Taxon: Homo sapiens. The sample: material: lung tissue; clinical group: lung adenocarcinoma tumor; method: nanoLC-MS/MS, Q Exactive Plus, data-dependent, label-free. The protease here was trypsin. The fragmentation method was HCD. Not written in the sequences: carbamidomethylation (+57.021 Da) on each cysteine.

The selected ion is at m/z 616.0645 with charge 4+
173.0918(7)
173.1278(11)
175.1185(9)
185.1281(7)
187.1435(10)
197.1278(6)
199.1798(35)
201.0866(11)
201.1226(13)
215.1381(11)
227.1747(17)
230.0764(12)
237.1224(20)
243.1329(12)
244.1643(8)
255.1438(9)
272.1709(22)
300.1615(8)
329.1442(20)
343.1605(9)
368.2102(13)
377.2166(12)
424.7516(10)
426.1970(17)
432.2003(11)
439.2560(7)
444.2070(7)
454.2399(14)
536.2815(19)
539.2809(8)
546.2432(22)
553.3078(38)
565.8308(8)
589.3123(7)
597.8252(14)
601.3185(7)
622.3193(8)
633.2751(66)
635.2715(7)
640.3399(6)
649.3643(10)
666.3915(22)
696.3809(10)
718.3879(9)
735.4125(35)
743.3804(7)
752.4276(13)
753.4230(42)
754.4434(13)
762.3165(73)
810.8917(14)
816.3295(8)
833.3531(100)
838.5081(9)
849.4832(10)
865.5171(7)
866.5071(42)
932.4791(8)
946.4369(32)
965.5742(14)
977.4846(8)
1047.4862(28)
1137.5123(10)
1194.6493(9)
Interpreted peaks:
175.1185 → y1
272.1709 → y2
432.2003 → y3
546.2432 → y4
633.2751 → y5
762.3165 → y6
833.3531 → y7
946.4369 → y8
1047.4862 → y9
255.1438 → y2-NH3
816.3295 → y7-NH3
329.1442 → VND internal
343.1605 → NDL internal
444.2070 → NDLT internal
ID: [Carbamyl]-M[Oxidation]RDVVLSIVNDLTIAESNCPR
Probability correct: 90%
Alternatives: none found
Precursor mass error: +7.6 ppm
Matched intensity: 38%
Backbone bonds with an ion: 9 of 20
Observed mass: 2460.229 Da
Order not fixed by the main ion series: M1-L12